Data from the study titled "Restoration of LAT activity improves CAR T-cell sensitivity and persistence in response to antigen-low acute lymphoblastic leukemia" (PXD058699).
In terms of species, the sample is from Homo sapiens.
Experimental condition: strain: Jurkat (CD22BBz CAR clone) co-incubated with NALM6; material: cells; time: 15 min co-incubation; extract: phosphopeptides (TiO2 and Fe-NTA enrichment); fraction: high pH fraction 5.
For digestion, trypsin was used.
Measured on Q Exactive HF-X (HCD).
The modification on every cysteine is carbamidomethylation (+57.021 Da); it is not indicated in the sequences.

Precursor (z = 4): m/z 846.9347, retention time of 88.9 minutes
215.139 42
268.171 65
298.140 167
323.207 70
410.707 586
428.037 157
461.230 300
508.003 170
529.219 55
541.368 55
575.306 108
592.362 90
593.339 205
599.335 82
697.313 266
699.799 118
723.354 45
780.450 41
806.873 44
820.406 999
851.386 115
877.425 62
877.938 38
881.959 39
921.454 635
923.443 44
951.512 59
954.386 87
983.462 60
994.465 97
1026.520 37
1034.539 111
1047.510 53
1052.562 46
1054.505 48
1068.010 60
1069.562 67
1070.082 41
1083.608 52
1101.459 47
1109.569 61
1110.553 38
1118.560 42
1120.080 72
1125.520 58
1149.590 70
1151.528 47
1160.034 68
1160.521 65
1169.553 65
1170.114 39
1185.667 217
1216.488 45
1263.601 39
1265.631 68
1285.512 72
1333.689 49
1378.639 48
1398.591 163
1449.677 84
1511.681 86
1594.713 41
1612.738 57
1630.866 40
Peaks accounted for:
y6	592.362
y8 +ST	780.450
y10 +GN	951.512
y11 +T	1052.562
y12 +P	1149.590
y12²⁺	575.306
y14 +PS	1333.689
y17 +PSL	1630.866
y22²⁺	1069.562
y23²⁺ +T	1120.080
b5	529.219
b7 +PA	697.313
b9 +PG	851.386
b11 +PV	1047.510
b18²⁺	877.938
b21²⁺ +PSL	1026.520
b23²⁺ +PS	1118.560
y11-H2O	1034.539
b7-H3PO4	599.335
b23-H2O²⁺	1109.569
Match: R(+6)AS(ph)AGPAPGPVVTAEGLHPSLPSPTGNSTPLGSSK(+4)
Certainty: 90%
Chemical formula: C136[13C]6H229[2H]4N42O51P
Calculated mass: 3383.7120 Da
Matched intensity: 21%
Bond coverage: 13 of 34
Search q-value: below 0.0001
Organism: Homo sapiens
Precursor neutral mass: 3383.710 Da
Residues whose order the peaks leave open: R1-G5, P6-A7, P8-G9, P10-V11, A14-H18, P19-L21, P22-S23, G26-N27, S28-T29, P30-K35